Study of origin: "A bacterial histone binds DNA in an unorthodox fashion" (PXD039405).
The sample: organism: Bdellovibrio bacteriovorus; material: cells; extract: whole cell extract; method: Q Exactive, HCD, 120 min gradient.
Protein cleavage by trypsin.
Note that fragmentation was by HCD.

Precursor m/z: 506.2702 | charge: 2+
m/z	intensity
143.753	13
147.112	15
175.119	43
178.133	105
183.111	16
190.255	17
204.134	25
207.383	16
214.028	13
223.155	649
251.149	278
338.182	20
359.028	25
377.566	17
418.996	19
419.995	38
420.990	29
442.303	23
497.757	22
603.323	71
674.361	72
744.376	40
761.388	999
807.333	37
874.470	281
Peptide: HISASQVNR
Reliability: high
Chemical formula: C41H70N16O14
Calculated monoisotopic mass: 1010.5257 Da
Precursor mass error: +0.1 ppm
Cleavages seen: 5 of 8
Taxon: Bdellovibrio bacteriovorus
Order taken from the database: S5-N8
Assigned peaks:
| m/z | ion |
|---|---|
| 175.119 | y1 |
| 603.323 | y5 |
| 674.361 | y6 |
| 761.388 | y7 |
| 874.470 | y8 |
| 251.149 | b2 |
| 338.182 | b3 |
| 744.376 | y7-NH3 |
| 223.155 | a2 |
| 497.757 | precursor-NH3 2+ |